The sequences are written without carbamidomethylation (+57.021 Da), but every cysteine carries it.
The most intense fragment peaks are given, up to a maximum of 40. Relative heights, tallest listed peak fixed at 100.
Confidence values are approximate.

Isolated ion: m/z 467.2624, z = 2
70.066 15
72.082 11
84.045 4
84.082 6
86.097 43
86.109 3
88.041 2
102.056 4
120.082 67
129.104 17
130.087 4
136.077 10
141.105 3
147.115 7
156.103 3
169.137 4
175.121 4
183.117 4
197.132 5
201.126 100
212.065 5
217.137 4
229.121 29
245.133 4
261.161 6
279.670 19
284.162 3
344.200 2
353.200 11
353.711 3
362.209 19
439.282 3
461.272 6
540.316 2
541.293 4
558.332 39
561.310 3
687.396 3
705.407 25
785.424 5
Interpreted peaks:
70.066: immonium P
72.082: immonium V
84.082: immonium K-NH3
86.097: immonium L/I
88.041: a1
120.082: immonium F
129.104: y1-H2O
130.087: y1-NH3
147.115: y1
169.137: internal-PV-CO
197.132: internal-PV
201.126: a2
217.137: internal-FP-CO
229.121: b2
245.133: internal-FP
261.161: y2
279.670: y5^2+
344.200: y6-H2O^2+
353.200: y6^2+
362.209: y3
461.272: y4
540.316: y5-H2O
558.332: y5
687.396: y6-H2O
705.407: y6
First choice: DIFPVTNK
Confidence: very high, 99%
Other contenders: none
Formula: C43H68N10O13; Calculated mass: 932.4967 Da; Cleavages seen: 6 of 7; Taxon: Homo sapiens; Neutral mass: 932.510 Da; Cleavage: one end was not made by the enzyme

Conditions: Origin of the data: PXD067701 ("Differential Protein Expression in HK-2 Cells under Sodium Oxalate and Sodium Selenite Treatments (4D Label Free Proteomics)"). Source organism: Homo sapiens. Experimental condition: strain: HK-2; material: cells; treatment: sodium oxalate. Digestion protease: trypsin. Data were collected with HCD fragmentation on Q Exactive.